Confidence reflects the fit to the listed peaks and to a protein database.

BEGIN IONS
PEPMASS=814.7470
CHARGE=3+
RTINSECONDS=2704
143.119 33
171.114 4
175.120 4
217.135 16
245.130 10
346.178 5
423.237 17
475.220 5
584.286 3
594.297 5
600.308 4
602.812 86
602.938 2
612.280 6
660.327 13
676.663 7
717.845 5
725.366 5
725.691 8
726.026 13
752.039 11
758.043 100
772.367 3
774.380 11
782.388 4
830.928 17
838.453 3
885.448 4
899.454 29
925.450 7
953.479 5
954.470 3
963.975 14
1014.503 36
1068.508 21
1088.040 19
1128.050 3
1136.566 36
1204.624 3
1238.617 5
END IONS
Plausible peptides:
1) GIPFTEHLIDDYRLAYDTFR	99%
Molecular formula: C113H164N28O33 | Mass error: +7.2 ppm | Bonds covered: 14 of 19 | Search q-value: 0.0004 | Measured neutral mass: 2441.219 Da | Cleavage: one end was not made by the enzyme | Order not shown by the fragments: G1-I2, Y12-R13, A15-D17, T18-F19
Fragment assignments:
ion	m/z
a2	143.119
b2	171.114
y1	175.120
internal-PF-CO	217.135
internal-PF	245.130
internal-PFT	346.178
y3	423.237
internal-PFTE	475.220
y9-NH3++	594.297
y9++	602.812
internal-PFTEH	612.280
y10++	660.327
y11++	717.845
internal-PFTEHL	725.366
y17+++	725.691
y17+++ M+1	726.026
y18+++	758.043
y6	772.367
y12++	774.380
b7	782.388
y13++	830.928
y7	885.448
y14++	899.454
y15++	963.975
y16++	1014.503
y17++	1088.040
y18-NH3++	1128.050
y18++	1136.566
y9	1204.624
b11	1238.617

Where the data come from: Sample species: Desulfofundulus sp. TPOSR. Conditions of this sample: strain: TPOSR (DSM 110707); genome: GCF_011393055.1; material: cells; treatment: methanol (20 mM) as electron donor; time: mid-exponential phase. Peptides were produced with trypsin as the protease. The peptide ions were fragmented by HCD; the mass spectrometer was Orbitrap Exploris 480.